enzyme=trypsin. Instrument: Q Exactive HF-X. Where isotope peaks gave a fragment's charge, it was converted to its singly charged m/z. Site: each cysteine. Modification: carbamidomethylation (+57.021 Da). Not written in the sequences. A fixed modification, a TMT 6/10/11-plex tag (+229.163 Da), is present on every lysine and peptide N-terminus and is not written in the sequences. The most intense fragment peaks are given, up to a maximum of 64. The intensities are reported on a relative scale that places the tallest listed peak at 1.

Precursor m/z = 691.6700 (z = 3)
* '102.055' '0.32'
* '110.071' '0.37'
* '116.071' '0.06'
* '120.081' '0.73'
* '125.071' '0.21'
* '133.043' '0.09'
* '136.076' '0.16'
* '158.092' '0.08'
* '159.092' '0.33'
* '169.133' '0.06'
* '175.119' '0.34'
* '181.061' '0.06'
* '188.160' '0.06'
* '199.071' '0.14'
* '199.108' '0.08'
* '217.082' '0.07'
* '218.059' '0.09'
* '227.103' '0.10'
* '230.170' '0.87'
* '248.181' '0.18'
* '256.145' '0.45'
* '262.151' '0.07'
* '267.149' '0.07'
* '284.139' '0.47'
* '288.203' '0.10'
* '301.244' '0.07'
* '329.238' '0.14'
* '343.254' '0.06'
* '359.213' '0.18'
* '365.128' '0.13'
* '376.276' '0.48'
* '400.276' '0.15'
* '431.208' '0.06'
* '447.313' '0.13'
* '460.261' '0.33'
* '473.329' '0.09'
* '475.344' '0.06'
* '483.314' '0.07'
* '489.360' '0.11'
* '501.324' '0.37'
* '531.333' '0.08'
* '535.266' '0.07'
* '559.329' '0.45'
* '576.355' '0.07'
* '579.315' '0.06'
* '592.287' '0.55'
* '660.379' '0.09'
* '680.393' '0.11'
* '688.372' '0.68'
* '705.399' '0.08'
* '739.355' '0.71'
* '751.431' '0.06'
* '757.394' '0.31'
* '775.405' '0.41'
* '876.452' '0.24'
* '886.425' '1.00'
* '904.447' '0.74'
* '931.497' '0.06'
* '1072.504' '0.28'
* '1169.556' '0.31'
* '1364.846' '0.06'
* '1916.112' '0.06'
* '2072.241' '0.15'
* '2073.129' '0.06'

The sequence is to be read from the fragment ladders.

The precursor ion (m/z 691.6700, charge 3+) has a neutral mass of 2071.988 Da.

y ions read from the C-terminal end; the starting point is water plus a proton (19.018):
y1 175.119: +156.101 = R
y2 262.151: +87.032 = S
y4 535.266: +273.115 = a mass that would fit C(+57.02) + L/I, or S + W
y5 592.287: +57.021 = G
y6 739.355: +147.068 = F
y7 886.425: +147.070 = F
y8 1072.504: +186.079 = W
y9 1169.556: +97.052 = P
Subtracting the last y ion from MH+: 903.44 = residues left unassigned

Series: b; read from: N-terminus; start: a proton (1.007):
b1 359.213: +358.206 = E with the terminal +229.16
b2 460.261: +101.048 = T
b3 559.329: +99.068 = V
b4 688.372: +129.043 = E
b5 775.405: +87.033 = S
b6 904.447: +129.042 = E

Partial sequence: ETVESEPWFFG[273.115]SR.

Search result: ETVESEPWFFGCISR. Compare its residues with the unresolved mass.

273.115: C(+57.02)I, 273.115 by calculation
Total: 2071.988 Da calculated, 2071.988 Da from the precursor.

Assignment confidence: near certain, 99%
Annotated peaks: imm(E) = 102.055, imm(F) = 120.081, imm(C(cam)) = 133.043, y1-NH3 = 158.092, imm(W) = 159.092, y1 = 175.119, int(ES-H2O) = 199.071, int(EP-CO) = 199.108, int(ES) = 217.082, int(GC) = 218.059, int(EP) = 227.103, whole tag = 230.170, int(PW-CO) = 256.145, y2 = 262.151, int(PW) = 284.139, b1 = 359.213, int(FGC) = 365.128, int(PWF) = 431.208, b2 = 460.261, a3 = 531.333, y4 = 535.266, b3 = 559.329, y5 = 592.287, a4 = 660.379, b4 = 688.372, y6 = 739.355, b5-H2O = 757.394, b5 = 775.405, a6 = 876.452, y7 = 886.425, b6 = 904.447, y8 = 1072.504, y9 = 1169.556